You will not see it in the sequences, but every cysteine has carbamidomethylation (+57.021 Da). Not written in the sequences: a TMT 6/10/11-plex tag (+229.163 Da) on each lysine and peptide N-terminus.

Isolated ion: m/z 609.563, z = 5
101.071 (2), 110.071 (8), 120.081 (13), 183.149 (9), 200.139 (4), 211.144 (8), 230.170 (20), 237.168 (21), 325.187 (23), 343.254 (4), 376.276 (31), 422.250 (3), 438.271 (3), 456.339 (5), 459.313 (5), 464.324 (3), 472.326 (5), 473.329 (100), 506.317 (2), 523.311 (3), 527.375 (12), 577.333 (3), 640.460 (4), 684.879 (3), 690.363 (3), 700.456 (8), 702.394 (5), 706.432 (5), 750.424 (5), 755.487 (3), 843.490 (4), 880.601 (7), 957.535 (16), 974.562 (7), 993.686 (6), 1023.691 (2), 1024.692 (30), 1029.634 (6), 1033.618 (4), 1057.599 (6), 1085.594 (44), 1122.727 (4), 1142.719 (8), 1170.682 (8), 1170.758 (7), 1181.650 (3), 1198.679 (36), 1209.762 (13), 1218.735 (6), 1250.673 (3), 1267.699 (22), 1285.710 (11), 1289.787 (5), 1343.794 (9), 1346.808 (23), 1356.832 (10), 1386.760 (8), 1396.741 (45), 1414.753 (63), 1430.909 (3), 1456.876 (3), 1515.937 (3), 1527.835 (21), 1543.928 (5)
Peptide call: IIALDGDTKNSTFSEIFKK, probability 99%
Modified residues: only the fixed ones
Molecular formula: C128[13C]16H235N27[15N]4O39
Calculated monoisotopic mass: 3042.7777 Da
Intensity explained: 17%
Cleavages seen: 11 of 18
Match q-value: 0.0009
Taxon: Homo sapiens
Labelled peaks: imm. F 120.08; whole tag 230.17; b1 343.25; y1 376.28; b2 456.34; b3 527.38; b4 640.46; b5 755.49; y3 880.60; y4 993.69; y5 1122.73; y6 1209.76; y7 1356.83

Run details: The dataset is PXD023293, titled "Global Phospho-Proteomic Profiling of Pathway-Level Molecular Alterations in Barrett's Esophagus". The specimen is from Homo sapiens. Experimental condition: material: esophageal biopsy; multiplexed: Barrett's esophagus, paired adjacent normal and non-Barrett's control biopsies. Proteins were cut into peptides with trypsin. The instrument in this experiment was Q Exactive HF-X. Fragments with a clear isotope pattern were recalculated as singly charged ions.